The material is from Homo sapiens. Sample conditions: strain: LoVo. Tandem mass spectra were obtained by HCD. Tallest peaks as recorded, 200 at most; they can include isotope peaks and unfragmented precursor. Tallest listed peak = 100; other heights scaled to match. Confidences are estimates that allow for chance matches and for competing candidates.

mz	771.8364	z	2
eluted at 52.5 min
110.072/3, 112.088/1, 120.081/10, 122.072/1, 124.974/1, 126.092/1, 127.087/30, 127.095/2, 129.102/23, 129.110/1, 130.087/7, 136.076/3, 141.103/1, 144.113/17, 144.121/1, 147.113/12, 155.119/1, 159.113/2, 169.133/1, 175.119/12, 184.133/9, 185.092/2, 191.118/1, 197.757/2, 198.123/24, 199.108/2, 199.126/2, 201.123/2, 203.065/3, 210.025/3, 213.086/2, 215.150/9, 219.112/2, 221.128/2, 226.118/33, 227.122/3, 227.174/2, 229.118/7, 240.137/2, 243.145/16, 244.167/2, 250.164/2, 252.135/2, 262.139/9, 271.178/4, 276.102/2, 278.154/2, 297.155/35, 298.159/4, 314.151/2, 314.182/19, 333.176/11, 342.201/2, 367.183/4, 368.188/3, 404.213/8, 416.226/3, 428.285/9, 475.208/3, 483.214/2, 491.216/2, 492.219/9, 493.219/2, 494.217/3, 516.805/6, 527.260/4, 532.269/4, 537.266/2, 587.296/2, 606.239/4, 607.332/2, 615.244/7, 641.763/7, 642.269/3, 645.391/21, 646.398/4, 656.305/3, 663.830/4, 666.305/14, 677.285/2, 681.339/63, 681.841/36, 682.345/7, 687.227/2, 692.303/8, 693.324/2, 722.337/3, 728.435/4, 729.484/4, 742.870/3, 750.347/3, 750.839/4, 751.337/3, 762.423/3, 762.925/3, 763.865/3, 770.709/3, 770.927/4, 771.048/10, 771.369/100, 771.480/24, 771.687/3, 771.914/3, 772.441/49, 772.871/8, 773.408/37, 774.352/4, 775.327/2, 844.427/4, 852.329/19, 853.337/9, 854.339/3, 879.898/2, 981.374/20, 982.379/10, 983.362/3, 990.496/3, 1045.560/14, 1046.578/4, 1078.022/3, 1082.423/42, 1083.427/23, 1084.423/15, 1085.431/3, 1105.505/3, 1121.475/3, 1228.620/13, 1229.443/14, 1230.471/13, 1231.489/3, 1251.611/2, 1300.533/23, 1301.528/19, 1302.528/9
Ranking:
1) (+43.01)-KAAFTEC(+57.02)C(+57.02)QAADK | 90%
2) K(+43.01)AAFTEC(+57.02)C(+57.02)QAADK | 10%
The site of the modification is ambiguous.
Chemical formula: C62H99N19O23S2; Intensity explained: 39%; Cleavages seen: 11 of 12; Protein match: Albumin (ALB, P02768)
Peaks accounted for (best match): 120.081: Imm-F | 129.102: y1-H2O | 130.087: y1-NH3 | 144.113: a1 | 147.113: y1 | 191.118: internal AF-CO | 215.150: a2 | 219.112: internal AF | 226.118: b2-NH3 | 227.122: b2-NH3 isotope | 243.145: b2 | 262.139: y2 | 297.155: b3-NH3 | 298.159: b3-NH3 isotope | 314.182: b3 | 333.176: y3 | 404.213: y4 | 532.269: y5 | 606.239: y10-H2O 2+ | 615.244: y10 2+ | 641.763: y11-H2O 2+ | 642.269: y11-H2O 2+ isotope | 677.285: y12-H2O 2+ | 692.303: y6 | 852.329: y7 | 853.337: y7 isotope | 854.339: y7 2nd isotope | 981.374: y8 | 982.379: y8 isotope | 1082.423: y9 | 1083.427: y9 isotope | 1084.423: y9 2nd isotope | 1085.431: y9 3rd isotope | 1300.533: y11 | 1301.528: y11 isotope | 1302.528: y11 2nd isotope